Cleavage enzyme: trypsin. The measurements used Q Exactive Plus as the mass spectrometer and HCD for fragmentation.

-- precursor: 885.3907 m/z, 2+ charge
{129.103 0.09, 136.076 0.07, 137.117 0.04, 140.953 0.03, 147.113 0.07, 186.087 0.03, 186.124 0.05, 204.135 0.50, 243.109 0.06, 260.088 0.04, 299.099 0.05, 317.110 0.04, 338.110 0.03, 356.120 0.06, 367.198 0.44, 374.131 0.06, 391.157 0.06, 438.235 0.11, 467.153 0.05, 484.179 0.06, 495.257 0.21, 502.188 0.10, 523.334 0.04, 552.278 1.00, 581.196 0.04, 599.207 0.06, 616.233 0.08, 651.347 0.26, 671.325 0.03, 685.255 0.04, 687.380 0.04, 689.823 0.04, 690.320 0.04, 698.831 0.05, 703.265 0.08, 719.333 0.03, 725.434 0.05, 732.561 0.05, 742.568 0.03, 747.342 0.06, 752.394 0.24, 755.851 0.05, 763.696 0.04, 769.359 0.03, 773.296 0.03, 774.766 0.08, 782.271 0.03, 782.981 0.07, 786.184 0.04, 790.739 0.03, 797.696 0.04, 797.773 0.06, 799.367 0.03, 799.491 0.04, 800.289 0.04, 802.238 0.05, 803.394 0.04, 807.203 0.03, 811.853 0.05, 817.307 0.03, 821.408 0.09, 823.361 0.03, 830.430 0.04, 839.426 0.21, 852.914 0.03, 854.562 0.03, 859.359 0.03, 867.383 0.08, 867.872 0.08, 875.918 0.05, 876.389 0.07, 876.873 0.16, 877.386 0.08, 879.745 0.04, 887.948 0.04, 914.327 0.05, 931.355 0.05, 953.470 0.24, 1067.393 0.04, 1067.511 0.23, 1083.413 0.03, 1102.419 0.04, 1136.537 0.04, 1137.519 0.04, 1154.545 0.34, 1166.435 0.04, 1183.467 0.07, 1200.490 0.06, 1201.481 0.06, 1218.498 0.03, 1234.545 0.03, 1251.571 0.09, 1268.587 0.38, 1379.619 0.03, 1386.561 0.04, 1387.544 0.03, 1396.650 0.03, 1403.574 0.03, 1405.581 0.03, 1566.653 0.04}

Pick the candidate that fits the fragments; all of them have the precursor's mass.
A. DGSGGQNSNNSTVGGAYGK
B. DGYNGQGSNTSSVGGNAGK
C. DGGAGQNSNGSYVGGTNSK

A (DGSGGQNSNNSTVGGAYGK). Ion types: b and y; matched: 28 for A, 4 for B and 2 for C.

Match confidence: secure, 99%
Interpreted peaks: 147.11 = y1, 204.14 = y2, 367.20 = y3, 438.24 = y4, 495.26 = y5, 552.28 = y6, 651.35 = y7, 752.39 = y8, 839.43 = y9, 953.47 = y10, 1067.51 = y11, 1154.55 = y12, 1268.59 = y13, 1396.65 = y14, 698.83 = y14++, 755.85 = y16++, 799.37 = y17++, 260.09 = b3, 317.11 = b4, 374.13 = b5, 502.19 = b6, 616.23 = b7, 703.27 = b8, 817.31 = b9, 931.36 = b10, 1218.50 = b13, 1403.57 = b16, 1566.65 = b17, 129.10 = y1-H2O, 186.12 = y2-H2O, 821.41 = y9-H2O, 1136.54 = y12-H2O, 1137.52 = y12-NH3, 1251.57 = y13-NH3, 1379.62 = y14-NH3, 689.82 = y14-H2O++, 690.32 = y14-NH3++, 747.34 = y16-NH3++, 299.10 = b4-H2O, 356.12 = b5-H2O, 484.18 = b6-H2O, 599.21 = b7-NH3, 685.26 = b8-H2O, 800.29 = b9-NH3, 914.33 = b10-NH3, 1200.49 = b13-H2O, 1201.48 = b13-NH3, 1386.56 = b16-NH3, 876.39 = precursor-H2O++, 876.87 = precursor-NH3++, 186.09 = int. GQ, 243.11 = int. QN, 136.08 = imm Y